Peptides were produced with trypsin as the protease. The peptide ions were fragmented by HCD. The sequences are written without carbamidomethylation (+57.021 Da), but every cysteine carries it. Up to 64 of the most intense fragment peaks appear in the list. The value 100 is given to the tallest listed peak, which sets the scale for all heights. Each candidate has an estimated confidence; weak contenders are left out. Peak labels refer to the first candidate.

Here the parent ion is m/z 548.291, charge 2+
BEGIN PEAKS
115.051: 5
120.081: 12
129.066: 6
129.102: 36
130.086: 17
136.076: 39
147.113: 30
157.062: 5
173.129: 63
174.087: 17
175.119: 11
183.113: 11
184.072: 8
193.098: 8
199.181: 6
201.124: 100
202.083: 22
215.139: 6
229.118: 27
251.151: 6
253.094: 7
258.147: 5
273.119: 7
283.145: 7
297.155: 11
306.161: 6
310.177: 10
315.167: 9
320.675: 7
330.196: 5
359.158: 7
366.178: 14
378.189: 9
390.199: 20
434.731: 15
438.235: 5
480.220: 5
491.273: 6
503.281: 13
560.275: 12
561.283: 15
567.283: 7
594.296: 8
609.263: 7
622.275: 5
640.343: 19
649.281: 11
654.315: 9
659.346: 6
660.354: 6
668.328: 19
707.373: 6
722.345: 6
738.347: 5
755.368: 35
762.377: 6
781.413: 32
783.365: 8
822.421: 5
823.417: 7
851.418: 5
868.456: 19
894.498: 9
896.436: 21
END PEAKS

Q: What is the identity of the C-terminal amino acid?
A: Lysine (K)

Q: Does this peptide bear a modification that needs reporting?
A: Modifications to report: none.

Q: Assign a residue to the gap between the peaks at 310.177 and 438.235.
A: It works out to 128.058, which fits glutamine (Q) (residue mass 128.059).

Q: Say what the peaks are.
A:
m/z 147.113: y1
m/z 310.177: y2
m/z 438.235: y3
m/z 567.283: y4
m/z 668.328: y5
m/z 781.413: y6
m/z 894.498: y7
m/z 491.273: y8^2
m/z 202.083: b2
m/z 315.167: b3
m/z 129.102: y1-18
m/z 130.086: y1-17
m/z 184.072: b2-18
m/z 297.155: b3-18
m/z 174.087: a2
m/z 359.158: internal TEQ
m/z 136.076: imm Y

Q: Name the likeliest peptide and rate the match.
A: {"NSILTEQYK": "99%"}

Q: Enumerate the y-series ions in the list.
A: y1, y2, y3, y4, y5, y6, y7 and y8.

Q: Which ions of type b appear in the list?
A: b2 and b3.

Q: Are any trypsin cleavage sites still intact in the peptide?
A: None were missed.

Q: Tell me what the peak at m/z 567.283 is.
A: The signal at m/z 567.283 is annotated y4: the last 4 residues (EQYK), charge 1+.